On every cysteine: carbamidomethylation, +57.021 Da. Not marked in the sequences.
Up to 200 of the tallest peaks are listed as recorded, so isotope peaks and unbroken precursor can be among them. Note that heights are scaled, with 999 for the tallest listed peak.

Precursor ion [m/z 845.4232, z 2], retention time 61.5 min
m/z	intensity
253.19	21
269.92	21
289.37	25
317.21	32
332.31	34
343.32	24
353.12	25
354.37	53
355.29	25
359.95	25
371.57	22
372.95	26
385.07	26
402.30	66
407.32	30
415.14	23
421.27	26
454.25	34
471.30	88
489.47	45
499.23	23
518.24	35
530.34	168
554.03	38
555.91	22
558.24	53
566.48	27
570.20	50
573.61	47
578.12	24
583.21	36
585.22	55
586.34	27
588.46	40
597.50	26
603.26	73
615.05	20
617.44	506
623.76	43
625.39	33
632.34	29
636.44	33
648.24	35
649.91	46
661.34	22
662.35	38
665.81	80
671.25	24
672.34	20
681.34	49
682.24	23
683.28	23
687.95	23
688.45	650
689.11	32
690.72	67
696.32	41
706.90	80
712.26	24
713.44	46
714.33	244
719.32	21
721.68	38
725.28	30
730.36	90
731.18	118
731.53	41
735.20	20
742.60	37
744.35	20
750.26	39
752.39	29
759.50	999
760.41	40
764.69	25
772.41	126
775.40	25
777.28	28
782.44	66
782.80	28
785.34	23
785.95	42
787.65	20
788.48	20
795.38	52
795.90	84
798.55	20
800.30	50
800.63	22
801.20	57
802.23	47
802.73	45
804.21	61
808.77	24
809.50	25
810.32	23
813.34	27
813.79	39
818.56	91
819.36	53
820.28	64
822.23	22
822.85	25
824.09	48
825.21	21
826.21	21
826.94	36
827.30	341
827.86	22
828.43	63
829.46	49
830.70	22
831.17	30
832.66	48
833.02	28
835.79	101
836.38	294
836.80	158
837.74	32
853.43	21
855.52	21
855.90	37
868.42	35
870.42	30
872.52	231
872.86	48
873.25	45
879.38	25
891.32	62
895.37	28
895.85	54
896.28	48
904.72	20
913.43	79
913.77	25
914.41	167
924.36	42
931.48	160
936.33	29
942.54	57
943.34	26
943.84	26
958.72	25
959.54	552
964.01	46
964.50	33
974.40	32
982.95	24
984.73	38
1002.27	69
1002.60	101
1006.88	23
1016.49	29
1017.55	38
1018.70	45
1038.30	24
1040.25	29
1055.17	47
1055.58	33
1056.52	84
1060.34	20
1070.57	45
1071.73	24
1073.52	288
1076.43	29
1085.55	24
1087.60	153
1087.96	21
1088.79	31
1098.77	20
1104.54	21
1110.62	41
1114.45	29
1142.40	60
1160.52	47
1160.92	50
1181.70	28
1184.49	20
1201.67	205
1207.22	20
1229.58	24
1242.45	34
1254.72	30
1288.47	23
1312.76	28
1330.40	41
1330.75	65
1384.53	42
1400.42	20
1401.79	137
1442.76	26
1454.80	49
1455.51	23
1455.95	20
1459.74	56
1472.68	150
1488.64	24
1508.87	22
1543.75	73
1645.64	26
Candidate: VMEENQSLAASQLAAK
Reliability: 99%
Share of listed intensity explained: 50%; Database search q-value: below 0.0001; Protein's organism: Prymnesium parvum; Observed mass: 1688.832 Da
Assignments:
mz,ion
402.30,y4+
530.34,y5+
617.44,y6+
688.45,y7+
759.50,y8+
872.52,y9+
959.54,y10+
1087.60,y11+
1201.67,y12+
1330.75,y13+
1459.74,y14+
730.36,y14++
795.90,y15++
603.26,b5+
818.56,b7+
931.48,b8+
1002.60,b9+
1073.52,b10+
1160.52,b11+
1401.79,b13+
1472.68,b14+
1543.75,b15+
855.52,y9-NH3+
942.54,y10-NH3+
1070.57,y11-NH3+
1312.76,y13-H2O+
1442.76,y14-NH3+
585.22,b5-H2O+
714.33,b6-NH3+
913.43,b8-H2O+
914.41,b8-NH3+
1056.52,b10-NH3+
471.30,b4-H2O+ or y10-H2O++
836.38,precursor-H2O++
760.41,y8+ 13C
819.36,b7+ 13C
1071.73,y11-NH3+ 13C

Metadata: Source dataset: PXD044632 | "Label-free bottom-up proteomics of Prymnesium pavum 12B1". The sample derives from Prymnesium parvum. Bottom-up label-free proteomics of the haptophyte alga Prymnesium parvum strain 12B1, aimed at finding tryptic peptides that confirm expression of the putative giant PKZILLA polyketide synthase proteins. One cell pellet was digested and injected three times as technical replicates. Recorded for this sample: strain: 12B1; material: lyophilized cell pellet; extract: tryptic peptides (urea/SDS lysate). Peptides were generated by digestion with trypsin. Fragmentation: CID; instrument: Orbitrap Fusion. Fragment masses are of low resolution, good to about 0.5 m/z.